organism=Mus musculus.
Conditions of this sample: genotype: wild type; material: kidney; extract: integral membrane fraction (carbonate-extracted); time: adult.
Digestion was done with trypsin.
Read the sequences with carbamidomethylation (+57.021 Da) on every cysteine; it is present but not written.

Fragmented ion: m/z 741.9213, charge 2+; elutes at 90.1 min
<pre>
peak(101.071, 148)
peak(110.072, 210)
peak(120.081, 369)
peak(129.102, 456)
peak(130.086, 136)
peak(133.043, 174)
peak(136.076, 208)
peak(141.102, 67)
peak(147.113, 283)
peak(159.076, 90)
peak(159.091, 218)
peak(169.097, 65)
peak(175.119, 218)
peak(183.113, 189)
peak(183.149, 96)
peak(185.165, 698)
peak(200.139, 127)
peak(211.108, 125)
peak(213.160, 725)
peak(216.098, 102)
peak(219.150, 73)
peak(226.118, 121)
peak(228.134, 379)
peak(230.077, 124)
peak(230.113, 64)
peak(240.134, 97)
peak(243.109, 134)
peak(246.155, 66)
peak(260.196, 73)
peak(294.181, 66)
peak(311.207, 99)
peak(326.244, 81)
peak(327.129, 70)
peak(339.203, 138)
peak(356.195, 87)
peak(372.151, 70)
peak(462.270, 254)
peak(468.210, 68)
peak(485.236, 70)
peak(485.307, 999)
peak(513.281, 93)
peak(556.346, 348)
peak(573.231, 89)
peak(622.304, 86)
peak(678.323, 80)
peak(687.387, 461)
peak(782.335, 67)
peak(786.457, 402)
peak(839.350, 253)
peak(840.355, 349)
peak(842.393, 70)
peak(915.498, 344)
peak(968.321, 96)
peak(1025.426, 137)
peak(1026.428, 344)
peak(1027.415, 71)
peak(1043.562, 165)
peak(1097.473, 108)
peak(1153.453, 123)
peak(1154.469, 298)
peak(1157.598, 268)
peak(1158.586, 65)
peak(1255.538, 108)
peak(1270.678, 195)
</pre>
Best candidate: IVLNQEVMAPGAIK (confidence 0.99)
Elemental formula: C66H115N17O19S
Monoisotopic mass: 1481.8276 Da
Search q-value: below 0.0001
Protein: Cholesterol side-chain cleavage enzyme, mitochondrial (Cyp11a1, Q9QZ82)
Taxon: Mus musculus
Neutral mass: 1481.828 Da
Stretches of unproven order: I1-V2, P10-A12
Peak labels: 147.113 is y1; 260.196 is y2; 485.307 is y5; 556.346 is y6; 687.387 is y7; 786.457 is y8; 915.498 is y9; 1043.562 is y10; 1157.598 is y11; 1270.678 is y12; 213.160 is b2; 326.244 is b3; 129.102 is y1-18; 130.086 is y1-17; 513.281 is y10-18^2+; 185.165 is a2; 141.102 is internal-AP-28; 169.097 is internal-AP; 226.118 is internal-APG; 243.109 is internal-NQ; 339.203 is internal-PGAI; 356.195 is internal-LNQ; 372.151 is internal-NQE; 485.236 is internal-LNQE; 101.071 is imm Q
Further peaks fit a co-eluting peptide: LNTGAWGCCPFAK [z=2] - 228.134 is b2; 462.270 is y4; 622.304 is y5; 782.335 is y6; 839.350 is y7; 1025.426 is y8